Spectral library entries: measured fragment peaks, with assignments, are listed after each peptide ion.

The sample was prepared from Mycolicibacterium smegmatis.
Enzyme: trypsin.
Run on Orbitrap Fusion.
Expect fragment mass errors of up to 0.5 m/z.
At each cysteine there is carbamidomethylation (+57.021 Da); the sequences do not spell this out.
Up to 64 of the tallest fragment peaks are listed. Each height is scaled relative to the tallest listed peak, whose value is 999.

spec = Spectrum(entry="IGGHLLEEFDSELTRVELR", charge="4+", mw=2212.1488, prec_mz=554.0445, data=[
    (120.2, 298, "Imm-F"),
    (129.1, 115),
    (130.1, 123),
    (158.2, 116),
    (159.1, 154),
    (175.2, 300, "y1"),
    (185.1, 150),
    (195.0, 143),
    (215.1, 172),
    (223.1, 102),
    (227.2, 101),
    (233.2, 139),
    (235.1, 101),
    (244.1, 95),
    (251.1, 118),
    (252.1, 287),
    (282.0, 104),
    (288.1, 574, "y2"),
    (289.3, 107),
    (337.1, 176),
    (355.1, 116),
    (365.2, 423, "b4"),
    (366.1, 135, "b4 isotope"),
    (372.5, 98),
    (411.2, 203),
    (419.3, 143),
    (428.7, 109),
    (435.7, 139),
    (443.9, 255, "y7++"),
    (449.1, 148),
    (478.4, 295, "b5"),
    (479.3, 141),
    (488.2, 134),
    (539.9, 138),
    (550.3, 135),
    (551.9, 873, "y9++"),
    (600.5, 128),
    (607.4, 134),
    (609.5, 999, "y10++"),
    (610.4, 264),
    (618.9, 123),
    (661.1, 98),
    (683.1, 895, "y11++"),
    (683.9, 311),
    (695.1, 209),
    (700.9, 198),
    (736.3, 126),
    (737.6, 175),
    (738.6, 123),
    (739.4, 144),
    (747.6, 308, "y12++"),
    (794.3, 126),
    (803.3, 268),
    (812.1, 464, "y13++"),
    (812.9, 99),
    (815.4, 158),
    (849.5, 160, "b8 or b15++"),
    (850.5, 105),
    (868.3, 159),
    (869.2, 363),
    (916.1, 125),
    (925.1, 307, "y15++"),
    (926.0, 203),
    (930.5, 198)
])
P(correct): 99%

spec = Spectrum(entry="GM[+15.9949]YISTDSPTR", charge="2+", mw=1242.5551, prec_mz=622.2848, data=[
    (124.0, 237),
    (129.1, 476),
    (136.1, 109, "Imm-Y"),
    (141.0, 92),
    (147.1, 68),
    (157.1, 138, "y1-H2O"),
    (158.1, 92),
    (169.2, 64),
    (175.0, 330, "y1"),
    (185.1, 173),
    (186.1, 74),
    (188.1, 124),
    (199.2, 76),
    (200.1, 172),
    (205.1, 360, "b2"),
    (227.1, 63),
    (244.1, 70),
    (247.1, 61),
    (249.1, 131),
    (256.2, 101),
    (261.2, 110),
    (269.0, 87),
    (272.2, 88),
    (304.1, 110),
    (317.4, 112),
    (318.2, 105),
    (347.2, 87),
    (354.2, 74),
    (356.4, 82),
    (368.1, 200, "b3"),
    (369.2, 132),
    (373.2, 92, "y3"),
    (393.8, 62),
    (460.3, 147, "y4"),
    (461.3, 165),
    (476.4, 121),
    (486.2, 82),
    (496.4, 81),
    (508.5, 85),
    (517.0, 85),
    (525.3, 91),
    (553.4, 166),
    (573.5, 107),
    (590.4, 999),
    (591.3, 398),
    (617.0, 135),
    (645.3, 112),
    (654.2, 194),
    (656.8, 119),
    (662.8, 159),
    (676.3, 109, "y6"),
    (691.6, 177),
    (727.7, 168),
    (763.3, 367, "y7"),
    (764.3, 203, "y7 isotope"),
    (777.2, 97),
    (795.4, 66),
    (803.5, 76),
    (804.4, 76),
    (876.5, 294, "y8"),
    (932.6, 80),
    (989.5, 75),
    (1039.5, 220, "y9"),
    (1040.5, 155, "y9 isotope")
])
P(correct): 99%